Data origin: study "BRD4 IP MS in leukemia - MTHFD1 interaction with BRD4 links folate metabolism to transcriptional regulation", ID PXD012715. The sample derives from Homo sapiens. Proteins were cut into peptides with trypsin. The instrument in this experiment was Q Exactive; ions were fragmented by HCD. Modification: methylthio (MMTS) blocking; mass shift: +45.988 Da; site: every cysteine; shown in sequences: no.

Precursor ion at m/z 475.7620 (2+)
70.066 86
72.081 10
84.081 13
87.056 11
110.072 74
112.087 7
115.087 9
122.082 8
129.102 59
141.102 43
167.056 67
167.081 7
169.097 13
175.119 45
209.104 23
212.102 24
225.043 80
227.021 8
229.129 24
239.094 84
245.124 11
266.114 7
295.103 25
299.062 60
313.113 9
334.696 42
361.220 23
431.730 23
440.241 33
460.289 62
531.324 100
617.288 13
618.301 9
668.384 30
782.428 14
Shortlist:
  APNHAVVSR 0.99
Calculated mass: 949.5094 Da; Bonds covered: 7 of 8; Protein match: Lactotransferrin (LTF, P02788); Species: Homo sapiens
Annotated peaks: 70.066: immonium P, 72.081: immonium V, 87.056: immonium N, 110.072: immonium H, 112.087: immonium R-NH3, 141.102: a2, 169.097: b2, 175.119: y1, 209.104: internal-HA, 212.102: internal-PN, 245.124: y2-NH3, 266.114: b3-NH3, 334.696: y6++, 361.220: y3, 431.730: y8-NH3++, 440.241: y8++, 460.289: y4, 531.324: y5, 668.384: y6, 782.428: y7